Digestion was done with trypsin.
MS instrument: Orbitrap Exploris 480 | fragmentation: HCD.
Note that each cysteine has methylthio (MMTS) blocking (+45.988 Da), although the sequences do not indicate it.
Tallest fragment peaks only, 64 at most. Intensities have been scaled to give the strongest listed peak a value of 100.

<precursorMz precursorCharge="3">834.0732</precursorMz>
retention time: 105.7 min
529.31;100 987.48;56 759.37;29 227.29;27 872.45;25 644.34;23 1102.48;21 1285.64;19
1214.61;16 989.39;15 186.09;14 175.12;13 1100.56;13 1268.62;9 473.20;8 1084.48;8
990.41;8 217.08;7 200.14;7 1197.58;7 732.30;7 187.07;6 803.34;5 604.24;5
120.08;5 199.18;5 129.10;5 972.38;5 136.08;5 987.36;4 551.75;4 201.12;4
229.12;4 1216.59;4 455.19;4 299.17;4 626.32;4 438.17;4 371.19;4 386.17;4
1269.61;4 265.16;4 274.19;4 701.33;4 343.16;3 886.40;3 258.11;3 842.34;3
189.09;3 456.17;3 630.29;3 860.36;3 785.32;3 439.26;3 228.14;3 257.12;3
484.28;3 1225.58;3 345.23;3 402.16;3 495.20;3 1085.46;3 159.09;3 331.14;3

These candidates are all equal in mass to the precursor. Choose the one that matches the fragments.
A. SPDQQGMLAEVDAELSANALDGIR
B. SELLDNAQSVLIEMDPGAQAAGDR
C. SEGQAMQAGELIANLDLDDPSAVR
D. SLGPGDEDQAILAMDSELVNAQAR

Candidate C.

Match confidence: very high
Assigned peaks: 175.12 is y1 | 186.09 is int(GQ) | 187.07 is int(EG) | 189.09 is a2 | 200.14 is int(NL-CO) | 201.12 is int(LD-CO) | 217.08 is b2 | 228.14 is int(NL) | 229.12 is int(LD) | 257.12 is int(GQA) | 258.11 is int(AGE) | 265.16 is y5++ | 274.19 is y2 | 299.17 is int(IAN) | 331.14 is int(QAM) | 343.16 is int(NLD) | 345.23 is y3 | 371.19 is int(AGEL) | 386.17 is int(EGQA) | 402.16 is b4 | 455.19 is b5-H2O | 456.17 is b5-NH3 | 473.20 is b5 | 529.31 is y5 | 604.24 is b6 | 626.32 is y6-H2O | 644.34 is y6 | 732.30 is b7 | 759.37 is y7 | 785.32 is b8-H2O | 803.34 is b8 | 842.34 is b9-H2O | 860.36 is b9 | 872.45 is y8 | 972.38 is b10-NH3 | 987.48 is y9 | 1084.48 is b11-H2O | 1085.46 is b11-NH3 | 1100.56 is y10 | 1102.48 is b11 | 1214.61 is y11 | 1268.62 is y12-NH3 | 1285.64 is y12